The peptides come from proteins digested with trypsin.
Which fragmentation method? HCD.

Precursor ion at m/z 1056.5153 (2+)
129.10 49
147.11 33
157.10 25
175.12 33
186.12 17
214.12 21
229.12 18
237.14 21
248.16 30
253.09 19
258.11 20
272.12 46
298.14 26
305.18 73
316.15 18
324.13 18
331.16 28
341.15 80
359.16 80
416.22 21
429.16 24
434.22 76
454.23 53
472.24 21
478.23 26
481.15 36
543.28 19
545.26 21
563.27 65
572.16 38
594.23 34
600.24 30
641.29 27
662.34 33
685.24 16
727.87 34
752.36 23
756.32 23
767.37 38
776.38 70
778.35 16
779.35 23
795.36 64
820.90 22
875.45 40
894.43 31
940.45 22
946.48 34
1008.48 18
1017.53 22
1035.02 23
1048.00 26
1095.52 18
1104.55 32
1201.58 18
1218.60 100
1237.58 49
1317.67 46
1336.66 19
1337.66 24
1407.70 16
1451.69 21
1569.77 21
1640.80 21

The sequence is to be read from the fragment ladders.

The precursor ion at m/z 1056.5153 carries charge 2+, so its neutral mass is 2111.016 Da.

y ions: C-terminus first, starting mass water plus a proton (19.018):
y1 147.11: +128.09 = K
y2 248.16: +101.05 = T
y3 305.18: +57.02 = G
y4 434.22: +129.04 = E
y5 563.27: +129.05 = E
y6 662.34: +99.07 = V
y7 776.38: +114.04 = N
y8 875.45: +99.07 = V
y9 946.48: +71.03 = A
y10 1017.53: +71.05 = A
y11 1104.55: +87.02 = S
y12 1218.60: +114.05 = N
y13 1317.67: +99.07 = V
y15 1569.77: +252.10 = perhaps D + H (order unknown)
y16 1640.80: +71.03 = A
Final y -> MH+: 471.22 = a stretch of undetermined residues

b-ion ladder, read starting at the N-terminus, from a single proton (1.007):
b? 157.10: +156.09 = perhaps R, or G + V (order unknown)
b? 272.12: +115.02 = D
b? 359.16: +87.04 = S
b? 472.24: +113.08 = L/I
b? 543.28: +71.04 = A
b? 795.36: +252.08 = perhaps D + H (order unknown)
b? 894.43: +99.07 = V
b? 1008.48: +114.05 = N
b? 1095.52: +87.04 = S
b? 1237.58: +142.06 = a mass that would fit A + A
b? 1336.66: +99.08 = V

The steps fix <156.09>DSLA<252.08>VNSAAVNVEEGTK, where a mass stands for residues that they leave open. Each L may be isoleucine.

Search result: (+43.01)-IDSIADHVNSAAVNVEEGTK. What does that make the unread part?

The gap of 156.09 is (+43.01)-I, calculated 156.090.
The gap of 252.08 is DH, calculated 252.086.
The peptide's calculated mass is 2111.013 Da.

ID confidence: 99%
Assigned peaks:
129.10  a1
147.11  y1
157.10  b1
186.12  int. VN-CO
214.12  int. VN
229.12  int. VE
237.14  int. HV
248.16  y2
253.09  int. DH
272.12  b2
298.14  int. DSI-H2O
305.18  y3
316.15  int. DSI
324.13  int. ADH
331.16  a3
341.15  b3-H2O
359.16  b3
416.22  y4-H2O
434.22  y4
454.23  b4-H2O
472.24  b4
543.28  b5
545.26  y5-H2O
563.27  y5
662.34  y6
727.87  y14 2+
767.37  a7
776.38  y7
795.36  b7
820.90  y16 2+
875.45  y8
894.43  b8
946.48  y9
1008.48  b9
1017.53  y10
1048.00  precursor-NH3 2+
1095.52  b10
1104.55  y11
1201.58  y12-NH3
1218.60  y12
1237.58  b12
1317.67  y13
1336.66  b13
1337.66  b13 isotope
1569.77  y15
1640.80  y16